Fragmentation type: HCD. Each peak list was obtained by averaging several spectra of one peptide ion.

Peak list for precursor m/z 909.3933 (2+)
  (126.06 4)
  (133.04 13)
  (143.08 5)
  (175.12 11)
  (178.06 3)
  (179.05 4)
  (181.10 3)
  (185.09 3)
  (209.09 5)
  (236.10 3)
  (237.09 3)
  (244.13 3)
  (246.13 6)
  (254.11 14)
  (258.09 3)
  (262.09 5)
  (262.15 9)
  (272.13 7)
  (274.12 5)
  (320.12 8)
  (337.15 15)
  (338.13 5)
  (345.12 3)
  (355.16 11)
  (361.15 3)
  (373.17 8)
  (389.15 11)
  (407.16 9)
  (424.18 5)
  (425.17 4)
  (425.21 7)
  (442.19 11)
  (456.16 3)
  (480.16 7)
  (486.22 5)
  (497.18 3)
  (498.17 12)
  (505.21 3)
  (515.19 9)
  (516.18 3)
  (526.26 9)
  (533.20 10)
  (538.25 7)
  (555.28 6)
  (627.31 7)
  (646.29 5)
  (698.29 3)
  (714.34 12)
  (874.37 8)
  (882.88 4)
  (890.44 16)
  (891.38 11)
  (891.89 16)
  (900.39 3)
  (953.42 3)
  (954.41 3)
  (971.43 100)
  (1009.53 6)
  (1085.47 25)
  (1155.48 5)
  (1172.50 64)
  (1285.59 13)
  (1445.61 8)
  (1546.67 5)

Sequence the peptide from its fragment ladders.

In neutral form, the 2+ precursor at m/z 909.3933 has a mass of 1816.772 Da.

y series, read from the C-terminus, starting from water plus a proton (19.018):
y1 175.12: +156.10 = R
y2 262.15: +87.03 = S
y3 425.21: +163.06 = Y
y4 526.26: +101.05 = T
y5 627.31: +101.05 = T
y6 714.34: +87.03 = S
y? 874.37: +160.03 = possibly C + G
y? 971.43: +97.06 = P
y? 1085.47: +114.04 = N
y? 1172.50: +87.03 = S
y? 1285.59: +113.09 = L/I
y? 1445.61: +160.02 = possibly C + G
y? 1546.67: +101.06 = T
End of the y ladder to MH+: 271.11 = possibly D + R

The b ions, taken from the N-terminus, build up from a proton (1.007):
b2 272.13: +271.12 = possibly D + R
b3 373.17: +101.04 = T
b? 533.20: +160.03 = possibly C + G
b? 646.29: +113.09 = L/I

Reading, N- to C-terminus: <gap 271.12>T<gap 160.03>LSNP<gap 160.03>STTYSR (unresolved stretches are given as masses). L is written for L/I.

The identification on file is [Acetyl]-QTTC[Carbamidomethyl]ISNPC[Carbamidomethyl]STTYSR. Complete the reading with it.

[Acetyl]-QT accounts for the 271.12 gap (calc. 271.117).
C[Carbamidomethyl] accounts for the 160.03 gap (calc. 160.031).
C[Carbamidomethyl] accounts for the 160.03 gap (calc. 160.031).
Total: 1816.772 Da calculated, 1816.772 Da from the precursor.

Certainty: 0.99
Explained peaks: 133.04 imm C(cam); 143.08 a1; 175.12 y1; 244.13 a2; 246.13 int. C[Carbamidomethyl]I-CO; 254.11 b2-H2O; 258.09 int. PC[Carbamidomethyl]; 262.09 int. TC[Carbamidomethyl]; 262.15 y2; 272.13 b2; 274.12 int. C[Carbamidomethyl]I; 345.12 int. PC[Carbamidomethyl]S; 355.16 b3-H2O; 361.15 int. C[Carbamidomethyl]IS; 373.17 b3; 425.21 y3; 486.22 y8²⁺; 505.21 a4; 515.19 b4-H2O; 516.18 b4-NH3; 526.26 y4; 533.20 b4; 627.31 y5; 646.29 b5; 714.34 y6; 874.37 y7; 900.39 precursor-H2O²⁺; 953.42 y8-H2O; 954.41 y8-NH3; 971.43 y8; 1085.47 y9; 1155.48 y10-NH3; 1172.50 y10; 1285.59 y11; 1445.61 y12; 1546.67 y13